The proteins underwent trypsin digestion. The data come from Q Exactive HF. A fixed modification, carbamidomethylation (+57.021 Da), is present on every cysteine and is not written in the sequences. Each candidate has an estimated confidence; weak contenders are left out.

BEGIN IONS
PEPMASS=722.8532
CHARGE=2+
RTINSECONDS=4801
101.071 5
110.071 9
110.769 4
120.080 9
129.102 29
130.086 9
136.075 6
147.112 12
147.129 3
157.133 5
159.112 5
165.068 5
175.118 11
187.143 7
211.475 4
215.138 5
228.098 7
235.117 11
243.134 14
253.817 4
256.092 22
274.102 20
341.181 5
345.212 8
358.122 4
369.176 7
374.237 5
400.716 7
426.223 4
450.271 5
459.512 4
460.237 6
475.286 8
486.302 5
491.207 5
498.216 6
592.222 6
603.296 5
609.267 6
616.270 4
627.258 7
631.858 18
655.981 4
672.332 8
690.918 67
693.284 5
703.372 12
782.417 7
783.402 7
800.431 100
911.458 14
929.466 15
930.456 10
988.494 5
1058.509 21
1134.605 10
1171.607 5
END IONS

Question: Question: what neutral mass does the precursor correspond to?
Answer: 1443.692 Da. Working: subtract the proton mass 1.00728 from the m/z, then multiply by 2.

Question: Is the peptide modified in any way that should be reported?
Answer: No modifications to list.

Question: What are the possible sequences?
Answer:
1. DGTLEEPPMTNLK [99%]

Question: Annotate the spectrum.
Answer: y1-H2O = 129.10 | y1-NH3 = 130.09 | y1 = 147.11 | internal-TL-CO = 187.14 | internal-TL = 215.14 | internal-LE = 243.13 | b3-H2O = 256.09 | b3 = 274.10 | b4-H2O = 369.18 | y3 = 374.24 | y7(2+) = 400.72 | y4 = 475.29 | b5-H2O = 498.22 | b6-H2O = 627.26 | y6 = 703.37 | y7-H2O = 782.42 | y7-NH3 = 783.40 | y7 = 800.43 | y8-H2O = 911.46 | y8 = 929.47 | y9 = 1058.51 | y10 = 1171.61

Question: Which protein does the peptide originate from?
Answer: Spore peptidoglycan hydrolase (BATR1942_18690, A0ABN3ZFU9), residues 139 to 151.

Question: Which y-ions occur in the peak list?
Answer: y1, y3, y4, y6, y7, y8, y9 and y10.

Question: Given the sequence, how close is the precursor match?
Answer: Theoretical m/z 722.8530; mass error +0.2 ppm.

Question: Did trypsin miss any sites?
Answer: The peptide contains none.